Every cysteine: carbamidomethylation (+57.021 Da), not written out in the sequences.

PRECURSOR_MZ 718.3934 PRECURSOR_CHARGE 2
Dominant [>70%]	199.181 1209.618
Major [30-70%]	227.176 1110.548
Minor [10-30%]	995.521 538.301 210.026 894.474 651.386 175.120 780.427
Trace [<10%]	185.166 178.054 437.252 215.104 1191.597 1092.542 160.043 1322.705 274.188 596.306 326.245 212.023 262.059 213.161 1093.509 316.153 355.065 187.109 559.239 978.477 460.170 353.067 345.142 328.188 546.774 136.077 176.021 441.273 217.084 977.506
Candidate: IIVDTNEITYVR
Match confidence: secure, 99%
Modifications: none; Explained intensity: 91%; Bonds covered: 11 of 11; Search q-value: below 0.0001; Stretches of unproven order: none
Annotated peaks: y(1) (175.120); y(2) (274.188); y(3) (437.252); y(4) (538.301); y(5) (651.386); y(6) (780.427); y(7) (894.474); y(8) (995.521); y(9) (1110.548); y(10) (1209.618); y(11) (1322.705); b(2) (227.176); b(3) (326.245); b(4) (441.273); y(8)-H2O (977.506); y(9)-H2O (1092.542); y(9)-H2O^2+ (546.774); y(10)-H2O (1191.597); y(10)-H2O^2+ (596.306); a(2) (199.181); IV-CO internal (185.166); VD-CO internal (187.109); IV internal (213.161); VD internal (215.104); DT internal (217.084); VDT internal (316.153); IVD internal (328.188); TNE internal (345.142); DTNE internal (460.170); Imm-Y (136.077)

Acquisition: For digestion, trypsin was used. The instrument was Q Exactive.